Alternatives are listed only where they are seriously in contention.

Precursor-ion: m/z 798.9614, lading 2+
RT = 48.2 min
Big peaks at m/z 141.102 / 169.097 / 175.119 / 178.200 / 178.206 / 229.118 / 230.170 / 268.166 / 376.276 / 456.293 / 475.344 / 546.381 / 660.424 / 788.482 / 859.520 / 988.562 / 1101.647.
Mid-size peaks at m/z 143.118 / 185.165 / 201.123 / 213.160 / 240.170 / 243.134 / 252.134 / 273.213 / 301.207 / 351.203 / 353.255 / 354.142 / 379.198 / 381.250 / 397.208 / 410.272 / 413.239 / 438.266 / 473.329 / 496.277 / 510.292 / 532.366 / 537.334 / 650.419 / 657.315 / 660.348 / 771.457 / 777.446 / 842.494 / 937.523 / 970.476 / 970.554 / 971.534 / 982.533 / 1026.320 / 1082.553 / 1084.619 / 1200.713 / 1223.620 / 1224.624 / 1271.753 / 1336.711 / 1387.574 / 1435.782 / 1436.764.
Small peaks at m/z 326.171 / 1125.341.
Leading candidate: VEPAVIEAQNAVK[+229.1629]
Confidence: 0.99
Mods: a TMT 6/10/11-plex tag on K13
Chemical formula: C68[13C]4H122N17[15N]O22
Theoretical neutral mass: 1595.9086 Da
Bonds covered: 11 of 12
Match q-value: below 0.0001
From protein: Cytoplasmic dynein 1 heavy chain 1 (Dync1h1, Q9JHU4)
Organism: Mus musculus
Observed mass: 1595.908 Da
Order not fixed by the main ion series: V1-E2
Peak annotations: PA-CO internal at 141.102; PA internal at 169.097; VI-CO internal at 185.165; a2 at 201.123; VI internal at 213.160; b2 at 229.118; tag ion at 230.170; IE internal at 243.134; PAV internal at 268.166; b3 at 326.171; y1 at 376.276; b4-H2O at 379.198; PAVI internal at 381.250; b4 at 397.208; AVIE internal at 413.239; y2 at 475.344; b5 at 496.277; PAVIE internal at 510.292; y3 at 546.381; y4 at 660.424; y5-NH3 at 771.457; y5 at 788.482; y6-NH3 at 842.494; y6 at 859.520; y7-H2O at 970.554; y7-NH3 at 971.534; y7 at 988.562; y8-NH3 at 1084.619; y8 at 1101.647; y9 at 1200.713; y10 at 1271.753

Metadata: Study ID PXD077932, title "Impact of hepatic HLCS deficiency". Sample species: Mus musculus. Conditions of this sample: run type: fraction series; material: liver; genotype: Hlcs floxed; time: 24 h fasted; tmt mix: eGFP-injected control and iCre-injected Hlcs liver knockout; fraction: 12. Proteins were subjected to digestion with trypsin. The measurements used Orbitrap Fusion Lumos as the mass spectrometer and HCD for fragmentation.